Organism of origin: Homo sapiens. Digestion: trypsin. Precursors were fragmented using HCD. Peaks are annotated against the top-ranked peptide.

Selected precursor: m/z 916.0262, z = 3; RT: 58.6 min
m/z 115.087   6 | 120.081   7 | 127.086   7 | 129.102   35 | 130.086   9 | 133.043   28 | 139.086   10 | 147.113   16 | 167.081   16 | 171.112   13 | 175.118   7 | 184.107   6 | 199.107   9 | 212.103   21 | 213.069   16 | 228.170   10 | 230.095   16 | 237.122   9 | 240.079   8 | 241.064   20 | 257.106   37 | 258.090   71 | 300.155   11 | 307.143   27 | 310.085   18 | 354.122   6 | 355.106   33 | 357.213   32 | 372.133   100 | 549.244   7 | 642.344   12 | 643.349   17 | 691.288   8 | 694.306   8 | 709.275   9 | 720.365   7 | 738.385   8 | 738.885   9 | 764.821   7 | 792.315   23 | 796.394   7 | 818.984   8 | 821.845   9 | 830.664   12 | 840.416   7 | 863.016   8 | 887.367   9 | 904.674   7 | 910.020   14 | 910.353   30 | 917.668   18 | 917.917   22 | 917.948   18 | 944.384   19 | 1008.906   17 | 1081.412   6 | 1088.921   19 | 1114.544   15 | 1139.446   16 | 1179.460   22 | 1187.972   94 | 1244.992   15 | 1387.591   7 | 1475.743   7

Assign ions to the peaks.
147.113 y1 +K, 307.143 y2 +C(+57.02), 549.244 y4 +NQ, 709.275 y5 +C(+57.02), 691.288 y10(2+), 764.821 y11(2+) +F, 821.845 y12(2+) +N, 887.367 y13(2+) +M, 944.384 y14(2+) +N, 1008.906 y15(2+) +E, 1088.921 y16(2+) +C(+57.02), 1139.446 y17(2+) +T, 1187.972 y18(2+) +P, 792.315 y18(3+), 1244.992 y19(2+) +N, 258.090 b2 +C(+57.02)P, 372.133 b3 +N, 129.102 y1-H2O, 130.086 y1-NH3, 1179.460 y18-NH3(2+), 240.079 b2-H2O, 354.122 b3-H2O, 355.106 b3-NH3, 133.043 a1, 230.095 a2, 910.020 precursor-H2O(3+), 910.353 precursor-NH3(3+), 171.112 internal PT-CO, 184.107 internal PN-CO, 199.107 internal PT, 212.103 internal PN, 120.081 F immonium

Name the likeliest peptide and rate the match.
C(+57.02)PNPTC(+57.02)ENMNFSWRNEC(+57.02)NQC(+57.02)K, very high, 99%